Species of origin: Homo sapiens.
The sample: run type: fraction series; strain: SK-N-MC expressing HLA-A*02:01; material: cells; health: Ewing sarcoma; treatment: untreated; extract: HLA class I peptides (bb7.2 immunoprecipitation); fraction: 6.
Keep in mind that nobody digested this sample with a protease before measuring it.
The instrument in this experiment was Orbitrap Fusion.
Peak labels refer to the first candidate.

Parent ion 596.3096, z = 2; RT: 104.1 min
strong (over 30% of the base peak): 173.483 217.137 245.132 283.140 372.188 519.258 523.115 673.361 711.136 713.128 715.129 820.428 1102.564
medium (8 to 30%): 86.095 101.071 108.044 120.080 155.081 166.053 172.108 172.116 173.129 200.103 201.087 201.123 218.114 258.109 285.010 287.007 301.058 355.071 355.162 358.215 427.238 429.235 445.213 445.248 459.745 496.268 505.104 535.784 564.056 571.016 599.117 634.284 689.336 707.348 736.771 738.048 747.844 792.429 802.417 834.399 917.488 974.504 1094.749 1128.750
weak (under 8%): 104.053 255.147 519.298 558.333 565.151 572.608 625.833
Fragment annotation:
L/I immonium 86.095
Q immonium 101.071
M immonium 104.053
F immonium 120.080
int(PG) 155.081
int(LS-CO) 173.129
y2-H2O 200.103
y2-NH3 201.087
int(LS) 201.123
a2 217.137
y2 218.114
b2 245.132
y3-NH3 258.109
int(PGQ) 283.140
y4-NH3 355.162
b3 358.215
y4 372.188
b4-H2O 427.238
int(LSLD) 429.235
b4 445.248
y5 519.258
b5 558.333
y6 634.284
b6 673.361
a7 792.429
b7-H2O 802.417
b7 820.428
y8 834.399
b8 917.488
b9 974.504
b10 1102.564
ID: MLLSLDFPGQA, probability 0.99
Elemental formula: C54H86N12O16S; Calculated monoisotopic mass: 1190.6005 Da; Precursor error: +3.4 ppm; Intensity explained: 62%; Bonds covered: 9 of 10; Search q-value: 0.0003; Organism: Homo sapiens; Measured neutral mass: 1190.605 Da